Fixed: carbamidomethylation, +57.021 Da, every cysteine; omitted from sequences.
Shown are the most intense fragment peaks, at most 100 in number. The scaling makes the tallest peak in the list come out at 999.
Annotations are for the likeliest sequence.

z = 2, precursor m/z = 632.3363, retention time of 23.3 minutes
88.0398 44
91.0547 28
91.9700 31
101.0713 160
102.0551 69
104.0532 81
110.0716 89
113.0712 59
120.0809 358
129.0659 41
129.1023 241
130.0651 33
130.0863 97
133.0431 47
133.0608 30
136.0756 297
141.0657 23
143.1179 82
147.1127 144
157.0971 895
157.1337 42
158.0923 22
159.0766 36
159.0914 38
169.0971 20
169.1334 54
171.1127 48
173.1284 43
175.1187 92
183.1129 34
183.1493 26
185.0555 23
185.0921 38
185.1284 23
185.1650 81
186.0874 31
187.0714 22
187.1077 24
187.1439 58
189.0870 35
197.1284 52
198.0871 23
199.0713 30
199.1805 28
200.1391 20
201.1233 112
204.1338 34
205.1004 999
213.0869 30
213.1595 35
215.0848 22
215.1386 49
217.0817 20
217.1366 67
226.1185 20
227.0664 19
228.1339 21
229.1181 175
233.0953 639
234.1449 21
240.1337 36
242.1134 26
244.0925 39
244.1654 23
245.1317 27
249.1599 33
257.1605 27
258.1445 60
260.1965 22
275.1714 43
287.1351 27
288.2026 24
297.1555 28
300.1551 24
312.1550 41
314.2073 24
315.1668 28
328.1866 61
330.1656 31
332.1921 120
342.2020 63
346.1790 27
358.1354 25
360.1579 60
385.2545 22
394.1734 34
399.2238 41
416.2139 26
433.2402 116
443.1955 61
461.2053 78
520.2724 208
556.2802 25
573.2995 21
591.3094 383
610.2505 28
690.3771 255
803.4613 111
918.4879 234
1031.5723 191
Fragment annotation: y1 at 147.1127, y2 at 275.1714, y3 at 332.1921, y4 at 433.2402, y5 at 520.2724, y6 at 591.3094, y7 at 690.3771, y8 at 803.4613, y9 at 918.4879, y10 at 1031.5723, b2 at 233.0953, b3 at 346.1790, b4 at 461.2053, y1-H2O at 129.1023, y1-NH3 at 130.0863, y2-H2O at 257.1605, y2-NH3 at 258.1445, y3-NH3 at 315.1668, y4-NH3 at 416.2139, y6-H2O at 573.2995, b2-H2O at 215.0848, b4-H2O at 443.1955, b5-H2O at 556.2802, a2 at 205.1004, AS-H2O internal at 141.0657, VA-CO internal at 143.1179, GQ-CO internal at 158.0923, AS internal at 159.0766, VA internal at 171.1127, LV-CO internal at 185.1650, GQ internal at 186.0874, ST internal at 189.0870, ID-CO internal at 201.1233, LV internal at 213.1595, MI-CO internal at 217.1366, ID internal at 229.1181, MI internal at 245.1317, TGQ internal at 287.1351, DLV internal at 328.1866, IDL internal at 342.2020, MID internal at 360.1579, DLVA internal at 399.2238, D immonium at 88.0398, Q immonium at 101.0713, M immonium at 104.0532
Peptide matches:
- TMIDLVASTGQK (99%)
Formula: C53H94N14O19S
Theoretical neutral mass: 1262.6540 Da
Precursor error: +3.2 ppm
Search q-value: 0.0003
Neutral mass: 1262.658 Da

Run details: Proteins were proteolysed with trypsin. MS instrument: Q Exactive | fragmentation: HCD.